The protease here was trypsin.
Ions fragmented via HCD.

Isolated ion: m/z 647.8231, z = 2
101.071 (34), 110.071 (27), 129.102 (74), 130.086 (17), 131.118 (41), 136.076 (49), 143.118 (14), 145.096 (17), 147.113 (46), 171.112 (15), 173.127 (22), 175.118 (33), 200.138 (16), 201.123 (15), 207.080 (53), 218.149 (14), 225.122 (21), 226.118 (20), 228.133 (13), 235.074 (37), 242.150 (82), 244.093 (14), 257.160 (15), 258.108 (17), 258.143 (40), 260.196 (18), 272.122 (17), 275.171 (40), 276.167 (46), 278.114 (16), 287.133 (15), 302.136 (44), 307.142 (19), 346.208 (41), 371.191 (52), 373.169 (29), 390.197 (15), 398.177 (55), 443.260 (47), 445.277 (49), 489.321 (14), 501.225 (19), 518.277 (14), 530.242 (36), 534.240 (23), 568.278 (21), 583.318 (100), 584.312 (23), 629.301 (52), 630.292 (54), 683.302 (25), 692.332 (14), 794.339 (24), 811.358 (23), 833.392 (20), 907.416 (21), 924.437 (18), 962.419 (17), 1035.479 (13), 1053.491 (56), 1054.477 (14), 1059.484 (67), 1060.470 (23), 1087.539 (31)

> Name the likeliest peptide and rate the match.
IQEIQDAVHNQ (0.99)

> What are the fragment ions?
101.071 → Imm-Q
110.071 → Imm-H
225.122 → b2-17
242.150 → b2
244.093 → y2-17
371.191 → b3
398.177 → y3
568.278 → y5
683.302 → y6
794.339 → y7-17
811.358 → y7
907.416 → y8-17
924.437 → y8
1035.479 → y9-18
1053.491 → y9

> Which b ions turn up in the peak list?
b2 and b3.